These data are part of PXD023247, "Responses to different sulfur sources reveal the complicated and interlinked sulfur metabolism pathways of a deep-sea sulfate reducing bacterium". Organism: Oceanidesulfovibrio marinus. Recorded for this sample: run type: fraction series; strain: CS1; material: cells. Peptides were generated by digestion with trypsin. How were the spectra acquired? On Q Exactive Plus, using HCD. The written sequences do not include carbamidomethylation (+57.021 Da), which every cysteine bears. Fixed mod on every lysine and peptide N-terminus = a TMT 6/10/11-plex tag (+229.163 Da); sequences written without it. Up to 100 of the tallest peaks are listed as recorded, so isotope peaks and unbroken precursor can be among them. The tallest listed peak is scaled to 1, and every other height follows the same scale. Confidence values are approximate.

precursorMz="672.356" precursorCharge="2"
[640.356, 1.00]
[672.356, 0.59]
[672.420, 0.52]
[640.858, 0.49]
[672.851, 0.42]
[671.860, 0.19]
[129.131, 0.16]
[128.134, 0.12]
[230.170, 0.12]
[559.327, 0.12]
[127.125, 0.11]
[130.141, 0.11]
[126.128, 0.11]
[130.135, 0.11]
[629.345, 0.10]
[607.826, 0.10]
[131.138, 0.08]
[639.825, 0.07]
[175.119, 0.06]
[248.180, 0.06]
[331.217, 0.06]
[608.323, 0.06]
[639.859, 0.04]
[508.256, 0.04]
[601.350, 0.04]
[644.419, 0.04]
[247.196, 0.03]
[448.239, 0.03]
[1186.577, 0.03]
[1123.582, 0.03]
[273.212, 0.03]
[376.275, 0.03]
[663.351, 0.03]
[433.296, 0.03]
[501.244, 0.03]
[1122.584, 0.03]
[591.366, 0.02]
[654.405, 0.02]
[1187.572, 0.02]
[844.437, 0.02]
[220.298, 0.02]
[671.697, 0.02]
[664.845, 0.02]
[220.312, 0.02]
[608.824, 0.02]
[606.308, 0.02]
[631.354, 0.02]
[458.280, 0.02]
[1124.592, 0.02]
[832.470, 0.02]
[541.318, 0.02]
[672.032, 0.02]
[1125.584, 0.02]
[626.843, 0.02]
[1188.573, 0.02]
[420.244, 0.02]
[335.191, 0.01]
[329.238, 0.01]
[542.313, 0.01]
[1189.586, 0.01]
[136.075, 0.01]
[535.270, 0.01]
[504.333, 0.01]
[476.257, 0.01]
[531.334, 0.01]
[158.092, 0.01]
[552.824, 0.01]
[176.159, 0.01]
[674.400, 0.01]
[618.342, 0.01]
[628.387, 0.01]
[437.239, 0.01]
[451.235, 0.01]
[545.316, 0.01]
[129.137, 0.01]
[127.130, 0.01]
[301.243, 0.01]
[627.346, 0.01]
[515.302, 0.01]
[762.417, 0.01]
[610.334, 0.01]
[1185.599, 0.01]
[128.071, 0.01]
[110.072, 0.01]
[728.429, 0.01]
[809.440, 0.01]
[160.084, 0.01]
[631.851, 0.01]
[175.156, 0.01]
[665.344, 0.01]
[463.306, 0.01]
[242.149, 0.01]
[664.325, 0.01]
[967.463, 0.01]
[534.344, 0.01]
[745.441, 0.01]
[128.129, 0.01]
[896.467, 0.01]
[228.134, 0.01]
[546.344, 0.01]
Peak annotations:
126.13: reporter ion
127.13: reporter ion
127.13: reporter ion
128.13: reporter ion
128.13: reporter ion
129.13: reporter ion
129.14: reporter ion
130.14: reporter ion
130.14: reporter ion
131.14: reporter ion
230.17: intact tag
376.28: y(1)
420.24: a(1)
433.30: y(2)
448.24: b(1)
534.34: y(3)
535.27: b(2)
591.37: y(4)
606.31: b(3)
640.36: p-CH4SO^2+
640.86: p-CH4SO^2+ isotope
663.35: p-H2O^2+
672.36: p^2+
674.40: y(5)-CH4SO
745.44: y(6)-CH4SO
809.44: y(6)
832.47: y(7)-CH4SO
896.47: y(7)
Suggested sequence: W[Dioxidation]SAM[Oxidation]GTGK
Estimated probability: 40%
Other contenders: none in contention